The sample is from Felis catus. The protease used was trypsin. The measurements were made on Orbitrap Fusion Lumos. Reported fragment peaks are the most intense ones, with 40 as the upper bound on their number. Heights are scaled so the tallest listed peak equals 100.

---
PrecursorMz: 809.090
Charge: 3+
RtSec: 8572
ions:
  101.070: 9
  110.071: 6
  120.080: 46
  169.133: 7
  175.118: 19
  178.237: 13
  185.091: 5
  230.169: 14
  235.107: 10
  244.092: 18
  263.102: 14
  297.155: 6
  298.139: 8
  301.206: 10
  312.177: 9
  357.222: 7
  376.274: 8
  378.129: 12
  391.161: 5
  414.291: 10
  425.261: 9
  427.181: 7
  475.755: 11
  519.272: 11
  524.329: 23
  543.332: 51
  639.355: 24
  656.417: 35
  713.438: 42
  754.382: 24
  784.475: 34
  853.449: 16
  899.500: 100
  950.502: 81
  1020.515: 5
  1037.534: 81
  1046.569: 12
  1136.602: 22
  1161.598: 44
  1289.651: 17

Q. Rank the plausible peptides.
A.
  (+229.16)-ALELGADFDQVSPVDDVLHR [0.99]

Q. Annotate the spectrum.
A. 899.500 -> b7, 950.502 -> y8, 1037.534 -> y9, 543.332 -> b3, 120.080 -> imm F, 1161.598 -> b9, 713.438 -> b5, 656.417 -> b4, 784.475 -> b6, 754.382 -> y6, 639.355 -> y5, 524.329 -> y4, 1136.602 -> y10, 175.118 -> y1, 244.092 -> internal-DQ, 1289.651 -> b10, 853.449 -> y7, 263.102 -> internal-DF, 230.169 -> cleaved tag, 378.129 -> internal-DFD, 1046.569 -> b8, 475.755 -> y8++, 519.272 -> y9++, 235.107 -> internal-DF-CO, 414.291 -> b2, 301.206 -> b1, 425.261 -> y3, 101.070 -> imm Q, 312.177 -> y2, 427.181 -> internal-PVDD, 110.071 -> imm H, 391.161 -> internal-FDQ, 1020.515 -> y9-NH3, 185.091 -> internal-SP

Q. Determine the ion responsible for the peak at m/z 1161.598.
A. Ion b9 is the peak at m/z 1161.598: the first 9 residues (ALELGADFD), charge 1+.

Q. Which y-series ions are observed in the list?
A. y1, y2, y3, y4, y5, y6, y7, y8, y9 and y10.